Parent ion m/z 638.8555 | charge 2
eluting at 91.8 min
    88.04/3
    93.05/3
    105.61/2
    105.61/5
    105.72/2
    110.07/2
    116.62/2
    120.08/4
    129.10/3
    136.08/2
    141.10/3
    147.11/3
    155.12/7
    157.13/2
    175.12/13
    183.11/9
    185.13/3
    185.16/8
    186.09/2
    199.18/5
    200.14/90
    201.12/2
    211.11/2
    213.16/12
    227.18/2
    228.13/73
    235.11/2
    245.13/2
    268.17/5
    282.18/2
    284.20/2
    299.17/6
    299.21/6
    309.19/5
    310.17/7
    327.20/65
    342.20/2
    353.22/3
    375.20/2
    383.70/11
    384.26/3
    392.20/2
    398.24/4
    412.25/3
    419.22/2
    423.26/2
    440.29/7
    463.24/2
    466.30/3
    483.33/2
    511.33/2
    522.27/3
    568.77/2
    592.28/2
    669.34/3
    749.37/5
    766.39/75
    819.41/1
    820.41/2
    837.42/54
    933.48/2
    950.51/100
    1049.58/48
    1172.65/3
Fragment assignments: 120.08 immonium F | 157.13 int. LA-CO | 175.12 y1+ | 185.13 int. LA | 185.16 int. LV-CO | 200.14 a2+ | 211.11 b2-NH3+ | 213.16 int. LV | 228.13 b2+ | 245.13 int. PF | 282.18 int. LAP | 284.20 int. VLA | 299.21 a3+ | 309.19 b3-H2O+ | 310.17 b3-NH3+ | 327.20 b3+ | 375.20 y3+ | 383.70 y6++ | 392.20 int. PFF | 419.22 y7++ | 423.26 b4-NH3+ | 440.29 b4+ | 463.24 int. APFF | 483.33 a5+ | 511.33 b5+ | 522.27 y4+ | 592.28 int. PFFAE | 669.34 y5+ | 749.37 y6-NH3+ | 766.39 y6+ | 837.42 y7+ | 933.48 y8-NH3+ | 950.51 y8+ | 1049.58 y9+
Matches:
#1 NLVLAPFFAER: very high, 99%
Elemental formula: C61H93N15O15; Monoisotopic mass: 1275.6976 Da; Matched intensity: 87%; Bonds covered: 8 of 10; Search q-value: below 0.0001; Taxon: Paracoccus denitrificans

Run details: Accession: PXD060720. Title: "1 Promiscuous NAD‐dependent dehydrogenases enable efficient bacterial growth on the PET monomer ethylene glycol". The sample originates from Paracoccus denitrificans SD1. Recorded for this sample: material: cells. Enzyme used for proteolysis: trypsin. Fragmentation: HCD; instrument: Orbitrap Exploris 480.